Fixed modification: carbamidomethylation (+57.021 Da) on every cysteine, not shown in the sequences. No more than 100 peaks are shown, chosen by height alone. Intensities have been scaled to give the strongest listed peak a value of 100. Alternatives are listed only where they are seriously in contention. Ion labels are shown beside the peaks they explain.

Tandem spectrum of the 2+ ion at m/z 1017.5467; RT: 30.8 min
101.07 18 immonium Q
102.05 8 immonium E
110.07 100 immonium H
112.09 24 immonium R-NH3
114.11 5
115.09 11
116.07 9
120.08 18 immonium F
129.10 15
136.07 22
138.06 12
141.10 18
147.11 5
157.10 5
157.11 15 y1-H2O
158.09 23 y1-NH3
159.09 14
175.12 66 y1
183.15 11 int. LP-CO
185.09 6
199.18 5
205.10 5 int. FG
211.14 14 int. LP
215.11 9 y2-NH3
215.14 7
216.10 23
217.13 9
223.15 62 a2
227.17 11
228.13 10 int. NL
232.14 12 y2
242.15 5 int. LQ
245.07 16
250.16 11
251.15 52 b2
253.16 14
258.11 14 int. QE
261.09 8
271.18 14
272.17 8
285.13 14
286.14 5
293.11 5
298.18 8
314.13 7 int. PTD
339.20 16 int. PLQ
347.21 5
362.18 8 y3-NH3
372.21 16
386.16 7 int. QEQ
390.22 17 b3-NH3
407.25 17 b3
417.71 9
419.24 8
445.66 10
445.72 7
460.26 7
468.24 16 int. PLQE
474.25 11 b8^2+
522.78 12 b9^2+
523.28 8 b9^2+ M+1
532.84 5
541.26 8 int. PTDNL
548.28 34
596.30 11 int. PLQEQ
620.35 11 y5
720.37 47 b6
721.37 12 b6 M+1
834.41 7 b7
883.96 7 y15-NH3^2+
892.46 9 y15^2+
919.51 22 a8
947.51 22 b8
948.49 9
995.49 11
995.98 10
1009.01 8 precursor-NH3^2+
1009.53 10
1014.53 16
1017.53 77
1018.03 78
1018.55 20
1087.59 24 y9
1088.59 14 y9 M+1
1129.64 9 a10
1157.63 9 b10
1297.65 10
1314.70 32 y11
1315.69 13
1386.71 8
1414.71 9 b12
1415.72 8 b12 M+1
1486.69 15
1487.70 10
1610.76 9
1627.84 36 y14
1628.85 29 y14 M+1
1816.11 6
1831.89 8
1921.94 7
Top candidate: HLRPTDNLPLQEQLFGR, very strong
PTMs: none
Precursor mass error: -0.9 ppm
Matched intensity: 57%
Bond coverage: 10 of 16
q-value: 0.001
Measured neutral mass: 2033.079 Da

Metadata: Species in the dataset: Rattus norvegicus and Clonorchis sinensis. Sample conditions: time: adult stage. Digestion was done with trypsin. Spectrometer: LTQ Orbitrap Elite.